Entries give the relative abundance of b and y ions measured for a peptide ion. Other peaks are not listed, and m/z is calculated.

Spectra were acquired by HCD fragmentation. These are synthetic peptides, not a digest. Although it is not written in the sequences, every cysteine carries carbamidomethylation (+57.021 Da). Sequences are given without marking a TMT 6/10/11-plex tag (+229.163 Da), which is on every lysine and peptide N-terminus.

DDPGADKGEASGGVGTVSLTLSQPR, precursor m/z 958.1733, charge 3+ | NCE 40
175.119 9 y1
272.172 10 y2
345.197 25 b1
400.230 2 y3
460.224 100 b2
487.262 6 y4
557.277 2 b3
579.314 3 b7++
600.346 4 y5
607.825 2 b8++
614.298 4 b4
672.346 12 b9++
685.335 4 b5
701.394 8 y6
707.864 5 b10++
751.380 5 b11++
779.891 4 b12++
800.362 19 b6
808.402 14 b13++
814.478 5 y7
857.936 6 b14++
858.450 4 y18++
886.447 8 b15++
901.510 13 y8
936.971 9 b16++
986.505 4 b17++
1000.579 7 y9
1030.021 4 b18++
1037.079 15 y19++
1086.563 1 b19++
1094.592 2 y20++
1101.626 3 y10
1158.648 19 y11
1207.148 27 y23++
1257.716 3 y12
1264.661 2 y24++
1314.738 4 y13
1371.759 9 y14
1458.791 8 y15
1529.828 8 y16
1658.871 2 y17
1715.892 4 y18

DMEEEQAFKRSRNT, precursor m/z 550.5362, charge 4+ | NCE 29
345.197 16 b1
379.895 3 y7+++
446.260 100 y9+++
476.238 19 b2
477.242 6 y4
489.274 75 y10+++
532.288 47 y11+++
574.968 6 b10+++
575.302 9 y12+++
604.857 6 y8++
605.280 44 b3
618.982 25 y13+++
734.323 38 b4
863.365 28 b5

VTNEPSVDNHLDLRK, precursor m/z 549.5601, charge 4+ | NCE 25
323.234 100 y3++
329.239 2 b1
375.563 2 y7+++
376.276 2 y1
430.286 5 b2
437.290 2 y5++
446.928 5 y9+++
505.819 5 y6++
508.289 53 y11+++
544.329 23 b3
562.841 9 y7++
620.354 30 y8++
669.888 19 y9++
673.372 49 b4
713.404 26 y10++
761.931 44 y11++
775.886 58 b12++
857.457 5 b6

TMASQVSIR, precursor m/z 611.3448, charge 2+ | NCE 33
175.119 100 y1
288.203 10 y2
331.218 45 b1
375.235 8 y3
462.258 24 b2
474.303 8 y4
533.295 32 b3
620.328 24 b4
689.394 19 y6
748.386 64 b5
760.431 26 y7
847.455 38 b6
891.472 41 y8
934.487 44 b7
1047.571 15 b8

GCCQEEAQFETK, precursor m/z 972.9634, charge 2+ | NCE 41
287.192 35 b1
376.276 69 y1
447.222 42 b2
477.323 71 y2
606.366 29 y3
607.253 44 b3
735.312 58 b4
753.434 40 y4
864.354 79 b5
881.493 15 y5
952.530 22 y6
993.397 100 b6
1064.434 52 b7
1192.492 43 b8
1210.615 7 y8
1339.561 9 b9
1468.603 8 b10

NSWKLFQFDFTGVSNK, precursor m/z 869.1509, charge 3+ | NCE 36
344.213 13 b1
376.276 41 y1
431.245 8 b2
487.795 19 b4++
490.319 18 y2
544.337 25 b5++
577.351 50 y3
617.324 6 b3
617.871 35 b6++
676.419 10 y4
681.900 47 b7++
733.441 42 y5
755.435 15 b8++
812.948 100 b9++
834.488 29 y6
886.482 17 b10++
937.006 11 b11++
965.517 17 b12++
974.582 7 b4
981.557 39 y7
995.064 3 y13++
1015.051 6 b13++
1058.567 3 b14++
1087.666 8 b5
1088.104 3 y14++
1096.584 19 y8
1115.589 3 b15++
1131.620 5 y15++
1234.735 5 b6
1243.652 17 y9
1362.793 5 b7
1371.711 7 y10
1518.779 7 y11
1624.889 5 b9
1631.863 3 y12

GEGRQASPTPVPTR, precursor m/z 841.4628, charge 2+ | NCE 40
175.119 100 y1
276.167 6 y2
287.192 8 b1
373.219 54 y3
416.234 23 b2
458.246 18 b7++
472.288 5 y4
473.256 7 b3
506.772 3 b8++
557.296 36 b9++
569.341 28 y5
605.339 8 y11++
605.823 24 b10++
629.357 27 b4
633.849 39 y12++
655.357 39 b11++
670.388 7 y6
698.371 5 y13++
703.883 2 b12++
754.407 11 b13++
757.415 4 b5
767.441 28 y7
828.453 7 b6
854.473 19 y8
915.485 13 b7
925.510 26 y9
1053.569 28 y10
1113.585 17 b9
1210.638 5 b10
1266.691 4 y12
1309.706 26 b11

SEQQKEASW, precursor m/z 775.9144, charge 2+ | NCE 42
205.097 11 y1
292.129 9 y2
317.202 59 b1
446.245 100 b2
530.314 35 b5++
574.303 85 b3
594.835 81 b6++
630.353 26 b7++
673.869 13 b8++
702.362 65 b4
849.467 22 y5
977.525 8 y6
1105.584 15 y7
1234.627 5 y8

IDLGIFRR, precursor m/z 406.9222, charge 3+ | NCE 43
166.114 1 y2++
175.119 71 y1
239.648 3 y3++
296.190 3 y4++
324.701 5 y5++
331.220 2 y2
343.254 28 b1
381.243 23 y6++
438.756 3 y7++
458.281 100 b2
478.288 4 y3
571.365 11 b3
628.387 18 b4
648.394 3 y5
741.471 1 b5

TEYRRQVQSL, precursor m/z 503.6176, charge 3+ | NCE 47
132.102 45 y1
219.134 24 y2
331.218 35 b1
390.216 12 b4++
446.261 16 y4
460.260 100 b2
468.267 55 b5++
525.296 9 y8++
532.296 5 b6++
574.320 4 y5
581.830 26 b7++
589.817 3 y9++
623.324 20 b3
645.859 2 b8++
730.421 4 y6
779.425 6 b4
935.526 2 b5

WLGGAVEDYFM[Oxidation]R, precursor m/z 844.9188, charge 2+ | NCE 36
175.119 38 y1
416.250 92 b1
529.334 48 b2
586.355 16 b3
632.286 22 y4
643.377 14 b4
714.414 43 b5
747.313 1 y5
942.525 20 b7
1057.552 100 b8
1103.483 4 y9
1160.504 5 y10
1220.615 24 b9
1273.588 5 y11
1367.683 11 b10

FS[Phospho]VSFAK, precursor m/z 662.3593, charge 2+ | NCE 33
376.276 59 y1
377.239 80 b1
447.313 44 y2
544.237 20 b2
594.381 44 y3
643.305 6 b3
681.413 100 y4
730.337 3 b4
780.482 66 y5
877.406 3 b5
947.480 7 y6
948.443 7 b6

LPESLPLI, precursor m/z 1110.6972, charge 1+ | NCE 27
342.239 12 y3
343.254 28 b1
440.307 1 b2
455.323 1 y4
569.350 12 b3
656.382 26 b4
768.450 29 y7
769.466 100 b5
866.518 4 b6
979.603 11 b7

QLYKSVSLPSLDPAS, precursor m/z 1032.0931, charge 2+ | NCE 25
274.140 8 y3
358.229 1 b1
389.167 3 y4
471.313 1 b2
686.336 20 y7
689.429 11 b8++
737.955 1 b9++
781.471 5 b10++
799.420 2 y8
838.013 11 b11++
895.527 100 b12++
944.053 2 b13++
979.572 11 b14++
991.634 1 b4
1177.734 2 b6
1264.767 2 b7
1377.851 9 b8